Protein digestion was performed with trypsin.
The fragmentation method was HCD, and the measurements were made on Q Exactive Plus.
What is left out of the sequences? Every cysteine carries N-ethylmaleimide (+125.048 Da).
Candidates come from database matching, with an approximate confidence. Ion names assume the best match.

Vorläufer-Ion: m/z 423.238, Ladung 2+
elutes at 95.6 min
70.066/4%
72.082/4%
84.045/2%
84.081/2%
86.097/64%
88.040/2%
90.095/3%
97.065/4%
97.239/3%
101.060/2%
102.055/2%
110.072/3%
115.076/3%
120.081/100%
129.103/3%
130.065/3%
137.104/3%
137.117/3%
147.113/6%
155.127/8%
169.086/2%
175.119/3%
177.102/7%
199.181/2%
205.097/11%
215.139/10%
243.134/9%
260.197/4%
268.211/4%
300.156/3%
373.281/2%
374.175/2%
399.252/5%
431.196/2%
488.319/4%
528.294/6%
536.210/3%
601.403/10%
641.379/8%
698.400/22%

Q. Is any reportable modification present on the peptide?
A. Yes. What should be reported: a heavy SILAC label on K7.

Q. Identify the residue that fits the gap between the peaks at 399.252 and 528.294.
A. The gap equals 129.042 and corresponds to glutamate (E), which has a residue mass of 129.043.

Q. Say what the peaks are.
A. {"y1": 155.127, "y2": 268.211, "y3": 399.252, "y4": 528.294, "y5": 641.379, "y6": 698.400, "b2": 205.097, "y1-H2O": 137.117, "a2": 177.102, "int(LE-CO)": 215.139, "int(LE)": 243.134, "int(GLE)": 300.156, "int(LEM)": 374.175, "int(GLEM)": 431.196, "imm E-H2O": 84.045, "imm L/I": 86.097, "imm E": 102.055, "imm F": 120.081}

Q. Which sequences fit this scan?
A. FGLEMLK[Label:13C(6)15N(2)] - almost certain

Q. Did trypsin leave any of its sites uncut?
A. No site was missed.

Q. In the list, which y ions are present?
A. y1, y2, y3, y4, y5 and y6.

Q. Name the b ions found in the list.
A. b2.